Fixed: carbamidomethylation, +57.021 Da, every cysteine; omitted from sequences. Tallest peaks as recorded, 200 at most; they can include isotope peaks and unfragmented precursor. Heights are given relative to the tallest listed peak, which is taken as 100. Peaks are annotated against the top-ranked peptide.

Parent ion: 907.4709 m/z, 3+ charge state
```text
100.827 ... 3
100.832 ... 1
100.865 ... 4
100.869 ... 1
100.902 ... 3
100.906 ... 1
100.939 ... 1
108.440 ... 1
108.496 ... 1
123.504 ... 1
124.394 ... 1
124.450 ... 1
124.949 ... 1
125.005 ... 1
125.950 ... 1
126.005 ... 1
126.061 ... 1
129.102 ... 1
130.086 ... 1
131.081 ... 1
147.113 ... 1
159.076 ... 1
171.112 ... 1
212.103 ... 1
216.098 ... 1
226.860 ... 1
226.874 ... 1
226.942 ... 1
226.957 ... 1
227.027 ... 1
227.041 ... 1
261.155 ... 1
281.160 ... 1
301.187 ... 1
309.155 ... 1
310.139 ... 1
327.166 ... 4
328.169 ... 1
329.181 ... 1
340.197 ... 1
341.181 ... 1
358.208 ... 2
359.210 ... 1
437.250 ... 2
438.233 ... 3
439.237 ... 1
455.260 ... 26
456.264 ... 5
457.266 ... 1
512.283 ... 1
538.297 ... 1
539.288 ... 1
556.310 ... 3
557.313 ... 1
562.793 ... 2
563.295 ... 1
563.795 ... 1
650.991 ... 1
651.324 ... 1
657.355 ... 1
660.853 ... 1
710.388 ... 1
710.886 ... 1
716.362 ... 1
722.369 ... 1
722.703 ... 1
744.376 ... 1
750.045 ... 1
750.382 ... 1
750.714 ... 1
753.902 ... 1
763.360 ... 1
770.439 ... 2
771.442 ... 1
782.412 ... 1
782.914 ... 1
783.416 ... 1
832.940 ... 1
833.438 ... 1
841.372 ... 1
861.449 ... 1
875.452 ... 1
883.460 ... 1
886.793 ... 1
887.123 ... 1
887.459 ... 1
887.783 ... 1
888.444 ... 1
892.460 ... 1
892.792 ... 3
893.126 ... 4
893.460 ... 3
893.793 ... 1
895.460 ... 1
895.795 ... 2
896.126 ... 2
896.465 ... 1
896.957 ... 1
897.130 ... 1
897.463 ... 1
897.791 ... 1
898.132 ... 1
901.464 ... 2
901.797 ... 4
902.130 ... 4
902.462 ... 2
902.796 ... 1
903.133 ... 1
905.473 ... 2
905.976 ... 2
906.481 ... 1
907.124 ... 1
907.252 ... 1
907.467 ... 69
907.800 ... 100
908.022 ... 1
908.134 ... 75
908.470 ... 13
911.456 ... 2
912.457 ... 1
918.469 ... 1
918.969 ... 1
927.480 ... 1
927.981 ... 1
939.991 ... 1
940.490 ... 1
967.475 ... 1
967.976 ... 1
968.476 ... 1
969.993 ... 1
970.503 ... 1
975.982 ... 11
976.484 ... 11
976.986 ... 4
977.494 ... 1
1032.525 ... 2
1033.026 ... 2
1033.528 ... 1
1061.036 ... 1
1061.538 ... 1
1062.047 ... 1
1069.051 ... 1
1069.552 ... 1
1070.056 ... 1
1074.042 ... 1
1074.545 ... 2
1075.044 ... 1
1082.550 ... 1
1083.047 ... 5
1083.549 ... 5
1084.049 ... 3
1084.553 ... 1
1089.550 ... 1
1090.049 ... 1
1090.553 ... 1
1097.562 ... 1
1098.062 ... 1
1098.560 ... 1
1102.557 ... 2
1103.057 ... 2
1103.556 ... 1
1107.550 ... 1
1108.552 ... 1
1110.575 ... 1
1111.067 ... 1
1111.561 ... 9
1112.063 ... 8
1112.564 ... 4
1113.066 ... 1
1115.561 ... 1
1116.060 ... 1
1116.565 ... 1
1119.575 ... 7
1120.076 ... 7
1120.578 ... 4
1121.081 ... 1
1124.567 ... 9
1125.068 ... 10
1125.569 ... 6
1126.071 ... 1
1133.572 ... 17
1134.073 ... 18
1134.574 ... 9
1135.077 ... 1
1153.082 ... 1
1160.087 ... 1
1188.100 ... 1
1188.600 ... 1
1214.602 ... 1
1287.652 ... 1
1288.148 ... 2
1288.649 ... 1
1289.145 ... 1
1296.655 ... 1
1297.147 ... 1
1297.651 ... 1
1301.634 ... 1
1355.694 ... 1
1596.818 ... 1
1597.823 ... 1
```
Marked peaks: 147.113 = y1, 261.155 = y2, 131.081 = y2++, 358.208 = y3, 455.260 = y4, 657.355 = y6, 770.439 = y7, 1214.602 = y12, 1301.634 = y13, 1596.818 = y16, 905.473 = y18++, 969.993 = y19++, 159.076 = b2, 216.098 = b3, 329.181 = b4, 782.412 = b8, 911.456 = b9, 562.793 = b11++, 660.853 = b13++, 710.388 = b14++, 753.902 = b15++, 832.940 = b17++, 861.449 = b18++, 918.469 = b19++, 975.982 = b20++, 1032.525 = b21++, 1083.047 = b22++, 1133.572 = b23++, 1287.652 = b26++, 129.102 = y1-H2O, 130.086 = y1-NH3, 340.197 = y3-H2O, 341.181 = y3-NH3, 437.250 = y4-H2O, 438.233 = y4-NH3, 538.297 = y5-H2O, 1188.100 = y23-NH3++, 539.288 = b6-NH3, 1107.550 = b11-NH3, 967.475 = b20-NH3++, 1074.042 = b22-H2O++, 301.187 = a4, 883.460 = a9, 901.464 = precursor-H2O+++, 901.797 = precursor-NH3+++, 907.467 = precursor+++, 171.112 = int(GI), 212.103 = int(PN), 309.155 = int(PPN), 359.210 = y3 isotope, 439.237 = y4-NH3 isotope, 456.264 = y4 isotope, 457.266 = y4 2nd isotope, 563.295 = b11++ isotope, 563.795 = b11++ 2nd isotope, 710.886 = b14++ isotope, 771.442 = y7 isotope, 783.416 = b8 isotope, 833.438 = b17++ isotope, 902.130 = precursor-NH3+++ isotope, 902.462 = precursor-NH3+++ 2nd isotope, 902.796 = precursor-NH3+++ 3rd isotope, 905.976 = y18++ isotope, 906.481 = y18++ 2nd isotope, 907.800 = precursor+++ isotope, 908.134 = precursor+++ 2nd isotope, 908.470 = precursor+++ 3rd isotope, 912.457 = b9 isotope, 918.969 = b19++ isotope, 967.976 = b20-NH3++ isotope, 968.476 = b20-NH3++ 2nd isotope, 970.503 = y19++ isotope, 976.484 = b20++ isotope, 976.986 = b20++ 2nd isotope, 977.494 = b20++ 3rd isotope, 1033.026 = b21++ isotope, 1033.528 = b21++ 2nd isotope, 1074.545 = b22-H2O++ isotope, 1075.044 = b22-H2O++ 2nd isotope, 1083.549 = b22++ isotope, 1084.049 = b22++ 2nd isotope, 1084.553 = b22++ 3rd isotope, 1108.552 = b11-NH3 isotope, 1134.073 = b23++ isotope, 1134.574 = b23++ 2nd isotope, 1135.077 = b23++ 3rd isotope, 1188.600 = y23-NH3++ isotope, 1288.148 = b26++ isotope, 1288.649 = b26++ 2nd isotope, 1289.145 = b26++ 3rd isotope, 1597.823 = y16 isotope
Matches: {"SAGIARPEEGRPVVSGTGNDITTPPNK": 0.99}
PTMs: none
Elemental formula: C114H190N36O41
Calculated monoisotopic mass: 2719.3889 Da
Precursor error: +0.7 ppm
Explained intensity: 76%
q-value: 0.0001

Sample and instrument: The sample analysed here came from Homo sapiens. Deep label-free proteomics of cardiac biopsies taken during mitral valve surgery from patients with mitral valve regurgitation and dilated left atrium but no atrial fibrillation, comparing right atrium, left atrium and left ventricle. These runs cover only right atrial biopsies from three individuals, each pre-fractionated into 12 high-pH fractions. Recorded for this sample: material: right atrium biopsy; clinical group: mitral valve regurgitation; fraction: 4. Enzyme used for proteolysis: trypsin. Acquired on Q Exactive with HCD.